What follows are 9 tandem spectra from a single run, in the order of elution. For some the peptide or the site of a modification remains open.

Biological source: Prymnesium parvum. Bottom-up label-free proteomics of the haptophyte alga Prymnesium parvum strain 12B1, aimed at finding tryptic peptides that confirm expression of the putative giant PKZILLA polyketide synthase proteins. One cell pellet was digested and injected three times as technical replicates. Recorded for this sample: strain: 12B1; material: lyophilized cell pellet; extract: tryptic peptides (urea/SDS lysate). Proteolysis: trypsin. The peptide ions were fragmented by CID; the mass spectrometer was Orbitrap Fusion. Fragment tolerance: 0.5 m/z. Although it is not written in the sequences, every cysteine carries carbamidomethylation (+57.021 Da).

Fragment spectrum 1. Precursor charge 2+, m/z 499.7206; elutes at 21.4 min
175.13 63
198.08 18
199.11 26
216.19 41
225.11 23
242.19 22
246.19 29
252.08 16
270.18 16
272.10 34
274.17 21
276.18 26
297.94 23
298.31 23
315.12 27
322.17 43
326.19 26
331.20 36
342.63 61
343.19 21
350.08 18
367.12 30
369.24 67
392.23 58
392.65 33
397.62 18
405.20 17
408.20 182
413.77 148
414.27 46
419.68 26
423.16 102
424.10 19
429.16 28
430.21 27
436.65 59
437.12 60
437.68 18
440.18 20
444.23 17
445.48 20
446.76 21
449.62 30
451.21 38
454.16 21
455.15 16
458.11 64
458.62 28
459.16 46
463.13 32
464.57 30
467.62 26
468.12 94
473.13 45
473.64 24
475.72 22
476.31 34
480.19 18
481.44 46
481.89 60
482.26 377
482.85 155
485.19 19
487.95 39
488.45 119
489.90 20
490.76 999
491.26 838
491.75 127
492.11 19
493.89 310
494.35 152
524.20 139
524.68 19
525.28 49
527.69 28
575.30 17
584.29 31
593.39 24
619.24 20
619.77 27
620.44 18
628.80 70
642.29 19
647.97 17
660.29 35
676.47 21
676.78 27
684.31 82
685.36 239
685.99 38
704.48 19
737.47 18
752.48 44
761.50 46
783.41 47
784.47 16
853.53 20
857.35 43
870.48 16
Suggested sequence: QSVCTTM(+15.99)R (firm, 99%)
Matched intensity: 25% | Protein: Uncharacterized protein (AB1Y20_017023, A0AB34IB99) | Order not shown by the fragments: Q1-S2
Identified fragments: 175.13 -> y1, 322.17 -> y2, 423.16 -> y3, 524.20 -> y4, 684.31 -> y5, 783.41 -> y6, 216.19 -> b2, 315.12 -> b3, 199.11 -> b2-17, 660.29 -> b6-17, 490.76 -> precursor-18^2, 424.10 -> y3 M+1, 784.47 -> y6 M+1

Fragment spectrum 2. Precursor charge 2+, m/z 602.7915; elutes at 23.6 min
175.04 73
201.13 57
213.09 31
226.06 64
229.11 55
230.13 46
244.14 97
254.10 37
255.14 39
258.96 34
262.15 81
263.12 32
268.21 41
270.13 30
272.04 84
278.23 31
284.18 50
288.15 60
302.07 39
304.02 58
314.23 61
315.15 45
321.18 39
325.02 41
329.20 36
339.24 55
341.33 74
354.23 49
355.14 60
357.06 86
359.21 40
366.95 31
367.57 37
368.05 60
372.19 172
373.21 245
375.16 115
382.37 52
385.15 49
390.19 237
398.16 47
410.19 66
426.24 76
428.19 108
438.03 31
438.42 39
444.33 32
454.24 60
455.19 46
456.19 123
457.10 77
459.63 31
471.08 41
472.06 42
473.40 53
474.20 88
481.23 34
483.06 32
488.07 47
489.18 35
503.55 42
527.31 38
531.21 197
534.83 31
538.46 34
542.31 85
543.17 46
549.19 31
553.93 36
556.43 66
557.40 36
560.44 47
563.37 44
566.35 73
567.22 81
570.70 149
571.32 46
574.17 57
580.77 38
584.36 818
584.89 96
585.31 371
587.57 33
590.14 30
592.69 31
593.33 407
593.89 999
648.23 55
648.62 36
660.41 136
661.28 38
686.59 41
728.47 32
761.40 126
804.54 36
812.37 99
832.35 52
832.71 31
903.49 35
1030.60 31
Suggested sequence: ETAAATEGVAER (firm, 99%)
Matched intensity: 33% | Protein: nicotinamidase (AB1Y20_008274, A0AB34IUE4) | Order not shown by the fragments: E1-A3, A10-E11
Identified fragments: 175.04 -> y1, 375.16 -> y3, 474.20 -> y4, 531.21 -> y5, 660.41 -> y6, 761.40 -> y7, 832.35 -> y8, 903.49 -> y9, 302.07 -> b3, 373.21 -> b4, 456.19 -> y4-18, 372.19 -> y7-18^2, 213.09 -> b2-18, 284.18 -> b3-18, 355.14 -> b4-18, 426.24 -> b5-18, 527.31 -> b6-18, 812.37 -> b9-18, 593.89 -> precursor-18^2, 661.28 -> y6 M+1

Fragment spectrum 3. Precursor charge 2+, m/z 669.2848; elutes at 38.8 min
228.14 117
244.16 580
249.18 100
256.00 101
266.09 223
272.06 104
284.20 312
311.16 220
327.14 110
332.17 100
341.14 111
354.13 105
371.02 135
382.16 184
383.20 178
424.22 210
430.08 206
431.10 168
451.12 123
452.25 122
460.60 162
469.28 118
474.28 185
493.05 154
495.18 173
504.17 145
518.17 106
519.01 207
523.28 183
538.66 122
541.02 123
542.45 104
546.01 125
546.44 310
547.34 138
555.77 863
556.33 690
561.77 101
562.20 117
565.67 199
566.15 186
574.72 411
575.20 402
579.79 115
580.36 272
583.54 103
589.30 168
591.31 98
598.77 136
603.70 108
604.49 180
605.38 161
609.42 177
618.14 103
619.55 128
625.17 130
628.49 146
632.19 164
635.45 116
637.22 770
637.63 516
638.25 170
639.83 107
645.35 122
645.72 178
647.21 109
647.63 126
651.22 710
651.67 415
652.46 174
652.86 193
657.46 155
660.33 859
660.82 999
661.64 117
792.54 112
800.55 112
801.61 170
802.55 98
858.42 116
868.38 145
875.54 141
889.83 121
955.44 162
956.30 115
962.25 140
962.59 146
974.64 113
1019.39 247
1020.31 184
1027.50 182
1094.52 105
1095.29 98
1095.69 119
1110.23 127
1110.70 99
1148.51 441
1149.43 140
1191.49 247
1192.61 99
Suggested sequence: (+42.01)-M(+15.99)EGSDDVYVHK (firm, 99%)
Matched intensity: 18% | Protein: ATP-dependent transporter ycf16 (AB1Y20_014080, A0AB34IGX6) | Order not shown by the fragments: E2-G3
Identified fragments: 284.20 -> y2, 546.44 -> y4, 645.35 -> y5, 875.54 -> y7, 962.59 -> y8, 1148.51 -> y10, 574.72 -> y10^2, 955.44 -> b8, 1191.49 -> b10, 858.42 -> y7-17, 660.33 -> precursor-18^2, 547.34 -> y4 M+1, 956.30 -> b8 M+1, 1149.43 -> y10 M+1, 1192.61 -> b10 M+1

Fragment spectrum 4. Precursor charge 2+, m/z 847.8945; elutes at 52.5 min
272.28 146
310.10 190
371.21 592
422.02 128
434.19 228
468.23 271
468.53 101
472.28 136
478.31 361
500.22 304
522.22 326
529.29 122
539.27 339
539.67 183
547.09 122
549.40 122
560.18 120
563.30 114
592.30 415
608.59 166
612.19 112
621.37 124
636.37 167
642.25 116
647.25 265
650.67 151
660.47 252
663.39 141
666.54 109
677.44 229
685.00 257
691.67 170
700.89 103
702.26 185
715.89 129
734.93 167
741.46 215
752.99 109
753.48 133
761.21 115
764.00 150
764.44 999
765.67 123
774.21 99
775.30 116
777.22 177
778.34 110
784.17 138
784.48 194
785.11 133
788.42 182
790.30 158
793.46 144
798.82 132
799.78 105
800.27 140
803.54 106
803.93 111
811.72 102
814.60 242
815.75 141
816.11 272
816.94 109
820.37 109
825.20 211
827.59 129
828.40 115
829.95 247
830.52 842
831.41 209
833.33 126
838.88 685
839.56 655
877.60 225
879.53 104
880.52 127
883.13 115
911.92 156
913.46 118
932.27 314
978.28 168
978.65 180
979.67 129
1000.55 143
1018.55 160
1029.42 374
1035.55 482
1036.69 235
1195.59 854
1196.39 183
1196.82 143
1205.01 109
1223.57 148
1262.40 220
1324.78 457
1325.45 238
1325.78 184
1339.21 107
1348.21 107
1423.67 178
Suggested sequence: AAEVECGTLSNESSLK (firm, 99%)
Matched intensity: 33% | Protein: NB-ARC domain-containing protein (AB1Y20_001719, A0AB34K8K5) | Order not shown by the fragments: A1-E3, S13-K16
Identified fragments: 434.19 -> y4, 563.30 -> y5, 677.44 -> y6, 764.44 -> y7, 877.60 -> y8, 978.65 -> y9, 1035.55 -> y10, 1195.59 -> y11, 1324.78 -> y12, 1423.67 -> y13, 272.28 -> b3, 371.21 -> b4, 500.22 -> b5, 642.25 -> b6-18, 913.46 -> b9-18, 1000.55 -> b10-18, 472.28 -> a5, 1018.55 -> b10 or y10-17, 838.88 -> precursor-18^2, 979.67 -> y9 M+1, 1036.69 -> y10 M+1, 1196.39 -> y11 M+1

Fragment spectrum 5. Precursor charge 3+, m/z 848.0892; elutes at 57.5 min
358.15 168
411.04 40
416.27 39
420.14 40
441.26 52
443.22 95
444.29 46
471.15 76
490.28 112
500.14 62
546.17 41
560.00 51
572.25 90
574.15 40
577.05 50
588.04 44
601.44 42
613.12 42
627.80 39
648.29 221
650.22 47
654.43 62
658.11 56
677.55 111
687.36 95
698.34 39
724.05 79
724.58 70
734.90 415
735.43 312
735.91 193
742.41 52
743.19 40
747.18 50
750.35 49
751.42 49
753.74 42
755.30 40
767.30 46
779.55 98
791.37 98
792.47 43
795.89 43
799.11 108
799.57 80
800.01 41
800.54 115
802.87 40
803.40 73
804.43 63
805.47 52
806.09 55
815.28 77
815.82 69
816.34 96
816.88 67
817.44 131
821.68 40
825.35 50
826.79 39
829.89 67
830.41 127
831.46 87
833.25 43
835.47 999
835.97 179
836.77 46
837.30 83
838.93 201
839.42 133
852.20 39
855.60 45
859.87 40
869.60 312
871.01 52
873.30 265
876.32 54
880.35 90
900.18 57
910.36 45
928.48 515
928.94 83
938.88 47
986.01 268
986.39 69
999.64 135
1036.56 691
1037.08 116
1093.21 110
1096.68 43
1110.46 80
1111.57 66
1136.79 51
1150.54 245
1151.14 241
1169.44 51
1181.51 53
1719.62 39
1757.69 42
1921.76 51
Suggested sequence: IEDITDGEPAGASSAEPPKPPPPAAK (good, 90%)
Matched intensity: 40% | Protein: Nuclear migration protein nudC (AB1Y20_006413, A0AB34J353) | Order not shown by the fragments: I1-E2, P9-A12, S13-E16, P20-K26
Identified fragments: 677.55 -> y7, 999.64 -> y10, 835.47 -> y18^2, 900.18 -> y19^2, 928.48 -> y20^2, 986.01 -> y21^2, 1036.56 -> y22^2, 1093.21 -> y23^2, 1150.54 -> y24^2, 358.15 -> b3, 471.15 -> b4, 572.25 -> b5, 873.30 -> b8, 1169.44 -> b12, 869.60 -> b18^2, 443.22 -> a4, 687.36 -> b6 or y14^2

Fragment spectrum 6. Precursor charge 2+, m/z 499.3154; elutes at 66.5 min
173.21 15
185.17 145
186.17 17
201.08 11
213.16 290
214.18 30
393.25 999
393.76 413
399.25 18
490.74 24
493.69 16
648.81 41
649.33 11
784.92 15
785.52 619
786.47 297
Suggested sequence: IVPVEITVK (tentative, 60%)
Identified fragments: 785.52 -> y7, 393.25 -> y7^2, 213.16 -> b2, 185.17 -> a2, 786.47 -> y7 M+1

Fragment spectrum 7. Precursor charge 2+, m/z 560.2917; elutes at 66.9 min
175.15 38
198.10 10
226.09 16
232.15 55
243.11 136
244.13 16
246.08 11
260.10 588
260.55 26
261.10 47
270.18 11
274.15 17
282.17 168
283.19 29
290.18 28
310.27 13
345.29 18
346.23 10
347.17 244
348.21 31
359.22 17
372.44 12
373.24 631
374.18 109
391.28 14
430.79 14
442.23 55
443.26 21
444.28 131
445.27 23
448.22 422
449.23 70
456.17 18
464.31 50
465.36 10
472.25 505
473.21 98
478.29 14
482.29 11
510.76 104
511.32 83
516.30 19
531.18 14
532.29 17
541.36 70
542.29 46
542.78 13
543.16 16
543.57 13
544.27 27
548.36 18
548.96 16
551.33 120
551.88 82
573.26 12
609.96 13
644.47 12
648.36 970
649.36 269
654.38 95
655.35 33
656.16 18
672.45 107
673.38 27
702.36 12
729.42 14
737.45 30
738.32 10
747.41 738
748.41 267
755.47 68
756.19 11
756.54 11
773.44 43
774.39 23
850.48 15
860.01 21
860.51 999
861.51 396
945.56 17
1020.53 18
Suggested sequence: VCLVSITGDR (firm, 99%)
Matched intensity: 86% | Protein: F-ATPase gamma subunit (AB1Y20_023323, A0AB34JGA5) | Order not shown by the fragments: S5-I6
Identified fragments: 175.15 -> y1, 290.18 -> y2, 347.17 -> y3, 448.22 -> y4, 648.36 -> y6, 747.41 -> y7, 860.51 -> y8, 510.76 -> y9^2, 260.10 -> b2, 373.24 -> b3, 472.25 -> b4, 672.45 -> b6, 773.44 -> b7, 544.27 -> y5-17, 243.11 -> b2-17, 541.36 -> b5-18, 654.38 -> b6-18, 755.47 -> b7-18, 232.15 -> a2, 444.28 -> a4, 551.33 -> precursor-18^2, 374.18 -> b3 M+1, 449.23 -> y4 M+1, 473.21 -> b4 M+1, 649.36 -> y6 M+1, 655.35 -> b6-18 M+1, 673.38 -> b6 M+1, 748.41 -> y7 M+1, 774.39 -> b7 M+1, 861.51 -> y8 M+1

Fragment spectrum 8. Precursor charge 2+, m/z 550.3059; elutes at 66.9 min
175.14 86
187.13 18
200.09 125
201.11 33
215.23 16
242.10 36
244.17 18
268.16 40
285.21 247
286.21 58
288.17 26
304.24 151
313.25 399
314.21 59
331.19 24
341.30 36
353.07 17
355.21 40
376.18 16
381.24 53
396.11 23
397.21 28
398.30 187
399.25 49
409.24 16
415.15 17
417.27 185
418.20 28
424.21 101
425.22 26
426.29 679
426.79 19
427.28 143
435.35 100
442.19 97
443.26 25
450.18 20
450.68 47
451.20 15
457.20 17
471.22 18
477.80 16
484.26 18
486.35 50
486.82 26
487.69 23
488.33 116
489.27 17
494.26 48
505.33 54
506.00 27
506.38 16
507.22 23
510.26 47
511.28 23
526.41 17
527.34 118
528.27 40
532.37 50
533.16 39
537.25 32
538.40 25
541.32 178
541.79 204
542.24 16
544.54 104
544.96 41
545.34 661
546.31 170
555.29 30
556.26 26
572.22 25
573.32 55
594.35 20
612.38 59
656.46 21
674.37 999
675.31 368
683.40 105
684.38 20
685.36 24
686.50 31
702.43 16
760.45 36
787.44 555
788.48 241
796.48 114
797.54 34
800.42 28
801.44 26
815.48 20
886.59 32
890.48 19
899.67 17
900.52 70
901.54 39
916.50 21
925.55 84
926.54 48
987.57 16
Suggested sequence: AGALIEGALER (firm, 99%)
Matched intensity: 71% | Protein: Sey1/RHD3-like three-helix bundle domain-containing protein (AB1Y20_020483, A0AB34JUQ3) | Order not shown by the fragments: A1-G2
Identified fragments: 175.14 -> y1, 304.24 -> y2, 417.27 -> y3, 488.33 -> y4, 545.34 -> y5, 674.37 -> y6, 787.44 -> y7, 900.52 -> y8, 486.35 -> y9^2, 200.09 -> b3, 313.25 -> b4, 426.29 -> b5, 555.29 -> b6, 612.38 -> b7, 683.40 -> b8, 796.48 -> b9, 925.55 -> b10, 537.25 -> b6-18, 594.35 -> b7-18, 285.21 -> a4, 398.30 -> a5, 527.34 -> y5-18 or a6, 541.32 -> precursor-18^2, 418.20 -> y3 M+1, 489.27 -> y4 M+1, 546.31 -> y5 M+1, 675.31 -> y6 M+1, 684.38 -> b8 M+1, 788.48 -> y7 M+1, 797.54 -> b9 M+1, 901.54 -> y8 M+1, 926.54 -> b10 M+1

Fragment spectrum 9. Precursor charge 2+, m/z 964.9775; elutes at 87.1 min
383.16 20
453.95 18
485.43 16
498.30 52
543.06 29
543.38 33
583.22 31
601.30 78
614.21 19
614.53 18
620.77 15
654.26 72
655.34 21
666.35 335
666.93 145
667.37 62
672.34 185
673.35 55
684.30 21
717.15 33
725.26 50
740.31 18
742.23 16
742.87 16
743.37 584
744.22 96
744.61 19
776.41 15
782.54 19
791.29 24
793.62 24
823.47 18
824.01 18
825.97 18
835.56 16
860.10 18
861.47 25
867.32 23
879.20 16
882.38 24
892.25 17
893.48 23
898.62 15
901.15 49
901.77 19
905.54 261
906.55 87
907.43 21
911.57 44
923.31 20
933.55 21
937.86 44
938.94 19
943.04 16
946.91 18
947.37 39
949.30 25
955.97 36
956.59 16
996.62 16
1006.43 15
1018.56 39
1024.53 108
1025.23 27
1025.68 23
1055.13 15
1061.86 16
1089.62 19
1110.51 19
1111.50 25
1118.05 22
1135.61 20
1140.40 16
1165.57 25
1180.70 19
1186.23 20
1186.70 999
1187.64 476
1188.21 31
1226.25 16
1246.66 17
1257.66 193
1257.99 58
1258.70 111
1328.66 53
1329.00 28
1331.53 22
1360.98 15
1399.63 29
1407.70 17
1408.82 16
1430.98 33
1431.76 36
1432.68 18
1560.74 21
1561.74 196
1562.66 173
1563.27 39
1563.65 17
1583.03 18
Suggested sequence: EAEEAAAAPALPAQDFSLK (good, 90%)
Matched intensity: 54% | Protein: NECAP PHear domain-containing protein (AB1Y20_006299, A0AB34J2C0) | Order not shown by the fragments: E1-A6, P9-A10, P12-K19
Identified fragments: 905.54 -> y8, 1018.56 -> y9, 1186.70 -> y11, 1257.66 -> y12, 601.30 -> b6, 672.34 -> b7, 743.37 -> b8, 911.57 -> b10, 1024.53 -> b11, 583.22 -> b6-18, 654.26 -> b7-18, 893.48 -> b10-18, 673.35 -> b7 M+1, 744.22 -> b8 M+1, 906.55 -> y8 M+1, 1187.64 -> y11 M+1